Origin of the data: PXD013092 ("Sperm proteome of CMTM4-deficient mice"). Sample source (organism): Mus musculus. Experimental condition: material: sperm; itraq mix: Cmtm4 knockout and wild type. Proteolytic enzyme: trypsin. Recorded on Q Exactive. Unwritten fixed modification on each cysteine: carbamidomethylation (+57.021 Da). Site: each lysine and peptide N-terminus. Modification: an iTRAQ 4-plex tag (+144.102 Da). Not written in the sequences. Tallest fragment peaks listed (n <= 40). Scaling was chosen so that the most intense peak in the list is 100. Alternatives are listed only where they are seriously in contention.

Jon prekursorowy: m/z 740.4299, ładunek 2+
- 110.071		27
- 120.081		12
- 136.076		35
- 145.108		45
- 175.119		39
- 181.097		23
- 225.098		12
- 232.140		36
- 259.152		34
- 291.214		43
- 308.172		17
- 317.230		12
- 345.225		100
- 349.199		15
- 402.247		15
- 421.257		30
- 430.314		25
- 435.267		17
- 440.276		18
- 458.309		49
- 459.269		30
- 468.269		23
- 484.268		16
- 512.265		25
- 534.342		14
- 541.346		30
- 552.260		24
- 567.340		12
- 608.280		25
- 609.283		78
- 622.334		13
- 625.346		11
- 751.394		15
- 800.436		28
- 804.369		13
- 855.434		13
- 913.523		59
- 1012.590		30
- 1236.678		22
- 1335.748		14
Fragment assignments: 175.12 y1 +R; 800.44 y8; 913.52 y9 +L; 1012.59 y10 +V; 1236.68 y12 +SH; 468.27 b3 +VSH; 567.34 b4 +V; 440.28 a3; 421.26 internal HVLA; 110.07 Imm-H; 145.11 tag ion
Peptide: VSHVLAALQAGNR
Confidence in the match: 90%
Mods: only the fixed ones | Molecular formula: C61[13C]3H110N21[15N]O18 | Bond coverage: 5 of 12 | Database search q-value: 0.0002 | Protein's organism: Mus musculus | Residues whose order the peaks leave open: S2-H3, A6-N12